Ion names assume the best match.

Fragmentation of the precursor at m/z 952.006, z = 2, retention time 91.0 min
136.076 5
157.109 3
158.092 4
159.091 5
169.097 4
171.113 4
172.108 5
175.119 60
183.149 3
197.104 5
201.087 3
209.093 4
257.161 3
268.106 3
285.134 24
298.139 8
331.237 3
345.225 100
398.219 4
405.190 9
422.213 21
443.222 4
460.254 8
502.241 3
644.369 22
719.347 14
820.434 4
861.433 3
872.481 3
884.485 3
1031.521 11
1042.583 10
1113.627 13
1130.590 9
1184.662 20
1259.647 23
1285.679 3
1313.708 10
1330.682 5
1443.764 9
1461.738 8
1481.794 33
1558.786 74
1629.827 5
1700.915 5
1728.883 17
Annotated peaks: y1-H2O at 157.109; y1-NH3 at 158.092; int PA at 169.097; int GL at 171.113; y1 at 175.119; int AE at 201.087; b2 at 209.093; y2-NH3 at 257.161; int PAE at 298.139; y3 at 345.225; b4-NH3 at 405.190; b4 at 422.213; y4-NH3 at 443.222; y4 at 460.254; b5-NH3 at 502.241; y6 at 644.369; b7 at 719.347; b9 at 861.433; y8 at 872.481; b11 at 1031.521; y10 at 1042.583; y11 at 1113.627; b12 at 1130.590; y12 at 1184.662; b13 at 1259.647; y13 at 1313.708; b14 at 1330.682; b15 at 1443.764; y15 at 1481.794; b16 at 1558.786; b17 at 1629.827; b18 at 1728.883
Interpretation: (pyro)-QPGRPAEAAGLVEALDAVR
Estimated confidence: secure, 99%
Competing matches: none close
Intensity explained: 87%
Cleavages seen: 14 of 18
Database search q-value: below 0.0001
From protein: Phenylalanine--tRNA ligase beta subunit (pheT, A0AAJ5VDG8)
Neutral mass: 1901.997 Da

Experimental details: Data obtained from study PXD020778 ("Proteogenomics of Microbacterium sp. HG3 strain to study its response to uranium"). The origin of the sample is Microbacterium sp. Sample details: strain: HG3. Digestion: trypsin. MS instrument: Q Exactive HF.